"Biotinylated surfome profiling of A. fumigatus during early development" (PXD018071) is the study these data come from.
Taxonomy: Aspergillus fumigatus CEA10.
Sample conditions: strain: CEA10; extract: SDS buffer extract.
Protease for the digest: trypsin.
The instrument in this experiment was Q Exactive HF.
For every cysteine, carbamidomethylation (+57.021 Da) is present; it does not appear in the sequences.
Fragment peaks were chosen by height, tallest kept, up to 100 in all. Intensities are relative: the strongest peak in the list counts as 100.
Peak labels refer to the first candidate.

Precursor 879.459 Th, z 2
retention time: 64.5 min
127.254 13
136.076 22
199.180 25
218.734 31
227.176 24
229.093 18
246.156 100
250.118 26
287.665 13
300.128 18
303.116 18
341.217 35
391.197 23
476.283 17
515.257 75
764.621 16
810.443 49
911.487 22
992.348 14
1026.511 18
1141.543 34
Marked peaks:
246.156	y(2) +AR
515.257	y(5) +PGD
810.443	y(8) +PVV
911.487	y(9) +T
1026.511	y(10) +D
1141.543	y(11) +D
227.176	b(2) +LL
341.217	b(3) +N
199.180	a(2)
391.197	internal LNY
136.076	imm Y
Sequences that fit:
1) LLNYLDDTPVVPGDAR (0.99)
Modifications: none | Molecular formula: C78H124N20O26 | Monoisotopic mass: 1756.8996 Da | Explained intensity: 70% | Bonds covered: 8 of 15 | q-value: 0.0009 | Protein match: Sphingolipid long chain base-responsive protein PIL1 (KXV57_007191, A0A229XT78) | Position in protein: 203-218 | Order not shown by the fragments: Y4-L5, P9-V11, P12-D14, A15-R16